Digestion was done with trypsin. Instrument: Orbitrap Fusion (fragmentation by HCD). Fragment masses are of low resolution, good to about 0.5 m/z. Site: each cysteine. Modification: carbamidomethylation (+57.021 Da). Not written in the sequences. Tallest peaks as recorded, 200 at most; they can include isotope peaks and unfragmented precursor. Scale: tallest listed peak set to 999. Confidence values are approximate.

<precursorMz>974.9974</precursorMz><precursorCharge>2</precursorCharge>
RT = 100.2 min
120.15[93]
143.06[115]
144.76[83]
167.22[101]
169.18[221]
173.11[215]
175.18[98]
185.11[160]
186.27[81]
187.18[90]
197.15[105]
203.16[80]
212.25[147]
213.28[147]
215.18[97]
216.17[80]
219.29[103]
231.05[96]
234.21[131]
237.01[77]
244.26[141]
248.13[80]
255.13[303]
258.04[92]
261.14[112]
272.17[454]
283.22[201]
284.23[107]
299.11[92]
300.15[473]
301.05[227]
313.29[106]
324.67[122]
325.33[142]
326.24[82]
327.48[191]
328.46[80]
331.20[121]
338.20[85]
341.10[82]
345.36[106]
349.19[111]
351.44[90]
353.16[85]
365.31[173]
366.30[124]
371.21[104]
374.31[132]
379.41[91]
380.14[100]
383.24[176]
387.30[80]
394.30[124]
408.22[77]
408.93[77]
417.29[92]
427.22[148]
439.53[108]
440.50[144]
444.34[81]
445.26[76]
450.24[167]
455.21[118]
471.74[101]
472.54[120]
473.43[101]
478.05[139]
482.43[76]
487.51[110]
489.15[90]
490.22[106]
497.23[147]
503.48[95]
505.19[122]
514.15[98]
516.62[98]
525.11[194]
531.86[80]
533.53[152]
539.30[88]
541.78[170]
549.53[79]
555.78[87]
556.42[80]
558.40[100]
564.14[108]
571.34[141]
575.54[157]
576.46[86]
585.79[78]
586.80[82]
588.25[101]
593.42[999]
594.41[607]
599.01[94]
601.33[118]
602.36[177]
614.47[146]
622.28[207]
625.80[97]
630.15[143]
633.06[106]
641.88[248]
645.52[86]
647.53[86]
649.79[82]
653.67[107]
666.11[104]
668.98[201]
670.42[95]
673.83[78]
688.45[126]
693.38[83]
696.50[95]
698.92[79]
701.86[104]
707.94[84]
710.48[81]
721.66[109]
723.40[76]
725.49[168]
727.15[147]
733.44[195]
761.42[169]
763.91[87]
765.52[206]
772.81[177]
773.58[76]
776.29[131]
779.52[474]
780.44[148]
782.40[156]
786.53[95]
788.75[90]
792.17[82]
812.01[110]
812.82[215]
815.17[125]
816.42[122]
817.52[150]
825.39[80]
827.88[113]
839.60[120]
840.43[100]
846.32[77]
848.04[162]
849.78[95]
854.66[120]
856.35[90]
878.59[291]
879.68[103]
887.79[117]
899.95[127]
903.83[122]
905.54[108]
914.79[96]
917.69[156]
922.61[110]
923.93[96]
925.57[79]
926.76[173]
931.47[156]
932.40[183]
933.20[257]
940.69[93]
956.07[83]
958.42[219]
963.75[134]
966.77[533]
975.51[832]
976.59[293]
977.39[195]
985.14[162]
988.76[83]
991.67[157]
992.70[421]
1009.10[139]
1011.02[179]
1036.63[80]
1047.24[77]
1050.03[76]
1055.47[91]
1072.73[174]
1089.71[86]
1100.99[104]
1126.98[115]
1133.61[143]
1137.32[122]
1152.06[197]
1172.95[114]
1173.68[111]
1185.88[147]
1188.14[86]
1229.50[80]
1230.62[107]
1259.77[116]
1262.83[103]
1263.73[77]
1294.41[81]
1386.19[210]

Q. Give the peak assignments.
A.
y2: 234.21
y3: 349.19
y5: 593.42
y6: 779.52
y7: 878.59
y8: 991.67
y9++: 531.86
y10: 1133.61
y11: 1262.83
b2: 300.15
b8: 816.42
y6-H2O: 761.42
a2: 272.17
a4: 444.34
F immonium: 120.15
y6 isotope: 780.44
y7 isotope: 879.68
y11 isotope: 1263.73

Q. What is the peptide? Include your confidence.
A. WLATSGAEAAIVWPFDSK (very strong)

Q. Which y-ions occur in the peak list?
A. y2, y3, y5, y6, y7, y8, y9, y10 and y11.

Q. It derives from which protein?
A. WD40 repeat domain-containing protein (KEC54_13135, A0AAX3WLX4), residues 229 to 246; it is shared, with other genes numbering 1.

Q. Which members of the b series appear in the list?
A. b2 and b8.

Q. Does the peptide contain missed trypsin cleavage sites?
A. None were missed.